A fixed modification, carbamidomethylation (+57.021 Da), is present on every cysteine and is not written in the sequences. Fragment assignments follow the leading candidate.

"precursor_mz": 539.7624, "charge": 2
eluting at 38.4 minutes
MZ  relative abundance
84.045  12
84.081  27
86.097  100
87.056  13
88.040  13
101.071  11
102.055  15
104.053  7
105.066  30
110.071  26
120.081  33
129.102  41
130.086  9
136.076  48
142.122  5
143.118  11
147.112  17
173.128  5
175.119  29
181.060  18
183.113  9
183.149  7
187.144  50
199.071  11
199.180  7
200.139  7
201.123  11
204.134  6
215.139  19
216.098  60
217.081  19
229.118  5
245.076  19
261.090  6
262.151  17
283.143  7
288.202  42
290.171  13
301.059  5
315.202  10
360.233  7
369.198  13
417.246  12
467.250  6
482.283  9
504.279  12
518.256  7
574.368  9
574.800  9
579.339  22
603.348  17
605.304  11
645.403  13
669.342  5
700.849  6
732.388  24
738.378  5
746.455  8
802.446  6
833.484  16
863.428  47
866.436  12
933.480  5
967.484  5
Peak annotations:
E-H2O immonium: 84.045
L/I immonium: 86.097
D immonium: 88.040
Q immonium: 101.071
E immonium: 102.055
M immonium: 104.053
y(1): 175.119
b(2)-NH3: 199.071
b(2): 216.098
y(2): 288.202
y(4): 504.279
y(5): 603.348
y(6): 732.388
y(7): 863.428
Call: SQMEVTDLR (very high, 99%)
Mods: none
Formula: C43H75N13O17S
Theoretical neutral mass: 1077.5125 Da
Error: -2.0 ppm
Matched intensity: 37%
Bond coverage: 6 of 8
Species: Nasonia vitripennis
Precursor neutral mass: 1077.510 Da
Residues whose order the peaks leave open: S1-Q2, T6-D7

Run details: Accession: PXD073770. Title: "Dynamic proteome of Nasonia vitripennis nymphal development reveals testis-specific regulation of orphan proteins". The biological material was derived from Nasonia vitripennis. Proteins were subjected to digestion with trypsin. Spectra were acquired on Q Exactive HF.